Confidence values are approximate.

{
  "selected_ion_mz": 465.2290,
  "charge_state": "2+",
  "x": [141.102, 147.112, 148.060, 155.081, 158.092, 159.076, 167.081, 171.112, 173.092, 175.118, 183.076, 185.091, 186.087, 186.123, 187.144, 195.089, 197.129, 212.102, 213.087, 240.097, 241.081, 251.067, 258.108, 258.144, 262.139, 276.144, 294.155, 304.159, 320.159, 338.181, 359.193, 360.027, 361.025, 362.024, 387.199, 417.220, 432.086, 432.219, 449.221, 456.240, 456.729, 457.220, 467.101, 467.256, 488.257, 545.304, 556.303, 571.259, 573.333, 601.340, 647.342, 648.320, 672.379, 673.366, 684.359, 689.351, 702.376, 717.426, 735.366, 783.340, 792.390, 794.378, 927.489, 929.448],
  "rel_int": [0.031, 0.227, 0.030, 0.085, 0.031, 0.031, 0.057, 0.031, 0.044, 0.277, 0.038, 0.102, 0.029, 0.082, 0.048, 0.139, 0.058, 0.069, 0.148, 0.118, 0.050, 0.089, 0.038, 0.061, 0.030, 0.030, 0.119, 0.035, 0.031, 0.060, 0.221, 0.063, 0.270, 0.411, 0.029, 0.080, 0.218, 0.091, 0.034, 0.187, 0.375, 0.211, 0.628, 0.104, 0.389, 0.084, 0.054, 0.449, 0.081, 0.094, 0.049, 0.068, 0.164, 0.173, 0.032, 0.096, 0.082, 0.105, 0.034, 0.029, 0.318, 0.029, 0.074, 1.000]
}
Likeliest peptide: HGVYNPN(+0.98)K, probability 0.99
PTMs: deamidation on N7; Theoretical neutral mass: 928.4403 Da; Mass error: +3.4 ppm; Share of listed intensity explained: 33%; Bond coverage: 7 of 7; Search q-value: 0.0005; Protein: Malate dehydrogenase, mitochondrial (MDH2, P40926); Residues: 158-165; Organism: Homo sapiens; Precursor neutral mass: 928.443 Da; Residues the ladder does not order: none
Peak assignments: {"147.112": "y1", "195.089": "b2", "262.139": "y2", "276.144": "b3-H2O", "294.155": "b3", "320.159": "internal-GVY", "359.193": "y3", "457.220": "b4", "571.259": "b5", "735.366": "y6", "783.340": "b7", "792.390": "y7", "929.448": "precursor"}

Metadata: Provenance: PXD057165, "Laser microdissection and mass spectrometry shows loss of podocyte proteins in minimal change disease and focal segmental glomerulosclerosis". The sample is from Homo sapiens. FFPE kidney sections on PEN slides, deparaffinized; glomeruli laser-microdissected; proteins extracted by heating at 98°C in Tris/zwittergent, reduced with TCEP, alkylated with iodoacetamide, digested with trypsin/LysC; label-free LC-MS/MS on Q Exactive. Experimental condition: material: kidney glomeruli (laser-microdissected, FFPE biopsy); clinical group: membranous nephropathy. Proteins were cut into peptides with trypsin. Run on Q Exactive.